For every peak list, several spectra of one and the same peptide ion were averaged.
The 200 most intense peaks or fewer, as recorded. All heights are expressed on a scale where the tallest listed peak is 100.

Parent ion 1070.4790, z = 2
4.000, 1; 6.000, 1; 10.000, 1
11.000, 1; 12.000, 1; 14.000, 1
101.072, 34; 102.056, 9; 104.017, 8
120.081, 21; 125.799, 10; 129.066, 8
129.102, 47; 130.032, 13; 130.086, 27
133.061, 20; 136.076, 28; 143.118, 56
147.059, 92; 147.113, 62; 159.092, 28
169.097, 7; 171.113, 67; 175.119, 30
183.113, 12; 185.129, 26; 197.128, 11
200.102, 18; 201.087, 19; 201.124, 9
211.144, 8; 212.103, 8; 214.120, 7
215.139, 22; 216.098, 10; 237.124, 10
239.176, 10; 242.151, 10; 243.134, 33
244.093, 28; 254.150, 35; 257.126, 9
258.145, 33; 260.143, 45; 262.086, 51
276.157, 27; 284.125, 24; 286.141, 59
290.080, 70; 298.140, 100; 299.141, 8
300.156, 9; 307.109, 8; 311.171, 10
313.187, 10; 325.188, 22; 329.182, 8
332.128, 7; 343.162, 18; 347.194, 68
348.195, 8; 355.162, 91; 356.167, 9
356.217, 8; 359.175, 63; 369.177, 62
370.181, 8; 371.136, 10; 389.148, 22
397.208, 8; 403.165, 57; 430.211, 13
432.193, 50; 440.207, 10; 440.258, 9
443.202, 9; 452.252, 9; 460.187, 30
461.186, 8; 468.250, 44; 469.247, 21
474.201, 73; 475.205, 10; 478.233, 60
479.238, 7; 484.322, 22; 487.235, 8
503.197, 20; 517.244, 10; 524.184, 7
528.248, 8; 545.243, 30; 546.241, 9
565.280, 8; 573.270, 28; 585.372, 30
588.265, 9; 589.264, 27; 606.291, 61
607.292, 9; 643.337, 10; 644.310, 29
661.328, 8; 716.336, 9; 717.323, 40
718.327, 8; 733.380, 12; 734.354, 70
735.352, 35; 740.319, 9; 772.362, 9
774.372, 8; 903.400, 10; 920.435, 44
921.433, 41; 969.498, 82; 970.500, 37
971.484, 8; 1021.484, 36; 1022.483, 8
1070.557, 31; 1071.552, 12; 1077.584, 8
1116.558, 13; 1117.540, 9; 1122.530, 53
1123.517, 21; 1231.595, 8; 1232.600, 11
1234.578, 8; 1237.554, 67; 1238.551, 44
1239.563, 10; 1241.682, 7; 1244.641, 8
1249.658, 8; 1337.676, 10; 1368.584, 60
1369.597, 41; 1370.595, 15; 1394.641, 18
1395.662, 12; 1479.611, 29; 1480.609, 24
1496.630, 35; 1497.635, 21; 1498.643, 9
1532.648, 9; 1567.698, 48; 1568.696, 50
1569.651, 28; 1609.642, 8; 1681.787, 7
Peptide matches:
1) AVDC[+71.0371]LAQMDTTWQQMAEK - near certain
PTMs: propionamide on C4
Formula: C89H142N24O31S3
Calculated monoisotopic mass: 2138.9435 Da
Explained intensity: 52%
Bond coverage: 16 of 17
From protein: Periplasmic alpha-amylase (malS, P25718)
Organism: Escherichia coli
Residues the ladder does not order: A1-V2
Labelled peaks: 147.113: y1, 276.157: y2, 347.194: y3, 478.233: y4, 606.291: y5, 734.354: y6, 920.435: y7, 1021.484: y8, 1122.530: y9, 1237.554: y10, 1368.584: y11, 1567.698: y13, 171.113: b2, 286.141: b3, 460.187: b4, 573.270: b5, 644.310: b6, 772.362: b7, 903.400: b8, 129.102: y1-H2O, 130.086: y1-NH3, 329.182: y3-H2O, 589.264: y5-NH3, 716.336: y6-H2O, 717.323: y6-NH3, 1479.611: y12-NH3, 740.319: y12-NH3^2+, 143.118: a2, 258.145: a3, 432.193: a4, 313.187: int. LAQ, 332.128: int. MAE, 359.175: int. C[+71.0371]LA, 389.148: int. VDC[+71.0371], 403.165: int. DC[+71.0371]L, 443.202: int. WQQ, 474.201: int. DC[+71.0371]LA, 487.235: int. C[+71.0371]LAQ, 517.244: int. TTWQ, 101.072: imm(Q), 102.056: imm(E), 159.092: imm(W), 348.195: y3 isotope, 461.186: b4 isotope, 475.205: int. DC[+71.0371]LA isotope, 479.238: y4 isotope, 607.292: y5 isotope, 718.327: y6-NH3 isotope, 735.352: y6 isotope, 921.433: y7 isotope, 1022.483: y8 isotope, 1123.517: y9 isotope, 1238.551: y10 isotope, 1239.563: y10 2nd isotope, 1369.597: y11 isotope, 1370.595: y11 2nd isotope, 1480.609: y12-NH3 isotope, 1568.696: y13 isotope

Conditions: Organism: Escherichia coli. Peptides were fragmented with HCD.